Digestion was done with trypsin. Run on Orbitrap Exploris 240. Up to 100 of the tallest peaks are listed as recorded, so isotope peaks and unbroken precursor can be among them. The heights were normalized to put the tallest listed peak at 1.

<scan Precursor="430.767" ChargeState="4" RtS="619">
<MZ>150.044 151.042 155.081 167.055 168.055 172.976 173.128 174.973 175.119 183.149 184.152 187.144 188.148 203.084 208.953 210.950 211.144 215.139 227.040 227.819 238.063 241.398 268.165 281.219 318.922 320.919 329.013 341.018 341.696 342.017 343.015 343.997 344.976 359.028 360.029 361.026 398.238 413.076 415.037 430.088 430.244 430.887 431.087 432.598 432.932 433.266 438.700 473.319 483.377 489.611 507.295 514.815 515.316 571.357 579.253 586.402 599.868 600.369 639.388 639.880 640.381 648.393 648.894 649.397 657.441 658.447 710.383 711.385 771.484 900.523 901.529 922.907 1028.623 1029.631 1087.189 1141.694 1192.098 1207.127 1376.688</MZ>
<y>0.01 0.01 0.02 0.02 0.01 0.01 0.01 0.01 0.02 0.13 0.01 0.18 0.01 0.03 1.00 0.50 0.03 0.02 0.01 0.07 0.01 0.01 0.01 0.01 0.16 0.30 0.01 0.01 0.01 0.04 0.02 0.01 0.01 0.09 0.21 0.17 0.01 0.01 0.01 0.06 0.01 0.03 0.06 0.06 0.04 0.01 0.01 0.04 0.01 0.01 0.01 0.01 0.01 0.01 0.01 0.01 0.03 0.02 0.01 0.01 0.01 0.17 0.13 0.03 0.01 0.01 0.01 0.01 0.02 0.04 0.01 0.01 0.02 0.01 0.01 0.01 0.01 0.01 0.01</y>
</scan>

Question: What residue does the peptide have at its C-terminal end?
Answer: Arginine [R].

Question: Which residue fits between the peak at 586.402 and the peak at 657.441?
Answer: Measured gap 71.039 versus residue mass 71.037: a match to alanine (A).

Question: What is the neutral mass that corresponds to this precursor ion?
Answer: In daltons, 1719.039, from (m/z − 1.00728) × 4.

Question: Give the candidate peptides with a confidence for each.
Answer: TLPIPGLKENAIGLKR
Probability: 99%

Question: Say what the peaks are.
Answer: 175.119 is y(1); 473.319 is y(4); 586.402 is y(5); 657.441 is y(6); 771.484 is y(7); 900.523 is y(8); 1028.623 is y(9); 514.815 is y(9)^2; 571.357 is y(10)^2; 599.868 is y(11)^2; 648.393 is y(12)^2; 432.598 is y(12)^3; 215.139 is b(2); 639.388 is y(12)-H2O^2; 639.880 is y(12)-NH3^2; 187.144 is a(2); 188.148 is a(2) M+1; 432.932 is y(12)^3 M+1; 433.266 is y(12)^3 M+2; 515.316 is y(9)^2 M+1; 600.369 is y(11)^2 M+1; 640.381 is y(12)-NH3^2 M+1; 648.894 is y(12)^2 M+1; 649.397 is y(12)^2 M+2; 658.447 is y(6) M+1; 901.529 is y(8) M+1; 1029.631 is y(9) M+1

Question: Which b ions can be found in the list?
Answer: b2.

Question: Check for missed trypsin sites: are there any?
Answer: After K8 and K15; 2 in total.

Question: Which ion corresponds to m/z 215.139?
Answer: m/z 215.139 = b(2); the first 2 residues (TL), charge 1+.

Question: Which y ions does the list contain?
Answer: y1, y4, y5, y6, y7, y8, y9, y10, y11 and y12.